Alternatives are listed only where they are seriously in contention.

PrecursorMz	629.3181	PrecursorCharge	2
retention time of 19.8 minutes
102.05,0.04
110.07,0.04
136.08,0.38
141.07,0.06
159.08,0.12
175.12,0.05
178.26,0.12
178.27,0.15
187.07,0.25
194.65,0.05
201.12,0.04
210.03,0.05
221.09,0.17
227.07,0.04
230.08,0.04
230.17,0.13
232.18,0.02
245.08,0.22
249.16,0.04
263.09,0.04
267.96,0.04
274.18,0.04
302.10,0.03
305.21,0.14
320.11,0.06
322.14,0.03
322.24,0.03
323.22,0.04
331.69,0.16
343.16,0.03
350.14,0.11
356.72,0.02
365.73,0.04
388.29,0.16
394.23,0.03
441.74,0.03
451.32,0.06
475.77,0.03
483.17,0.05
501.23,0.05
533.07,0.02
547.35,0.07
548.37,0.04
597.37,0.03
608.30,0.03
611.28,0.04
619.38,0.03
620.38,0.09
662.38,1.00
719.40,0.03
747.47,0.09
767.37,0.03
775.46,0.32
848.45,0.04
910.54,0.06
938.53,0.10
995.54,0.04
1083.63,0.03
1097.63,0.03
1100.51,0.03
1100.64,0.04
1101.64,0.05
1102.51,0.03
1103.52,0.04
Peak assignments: 263.09 y2 +ED; 320.11 y3 +G; 483.17 y4 +Y; 547.35 b2 +K[+304.2071]N; 662.38 b3 +D; 775.46 b4 +I; 938.53 b5 +Y; 995.54 b6 +G; 245.08 y2-H2O; 302.10 y3-H2O; 747.47 a4; 910.54 a5; 159.08 int(GE-CO); 187.07 int(GE); 221.09 int(YG); 230.08 int(ND); 343.16 int(NDI); 350.14 int(YGE); 102.05 immonium E; 136.08 immonium Y; 305.21 cleaved tag
Possible sequences:
1. K[+304.2071]NDIYGED 70%
2. another sequence or form 30%
Measured neutral mass: 1256.622 Da

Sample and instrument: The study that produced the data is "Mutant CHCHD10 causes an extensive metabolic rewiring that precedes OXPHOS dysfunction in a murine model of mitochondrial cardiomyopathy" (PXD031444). The sample is from Mus musculus. Recorded for this sample: material: heart. The digestion used trypsin. The fragmentation method was HCD, and the measurements were made on Orbitrap Fusion Lumos.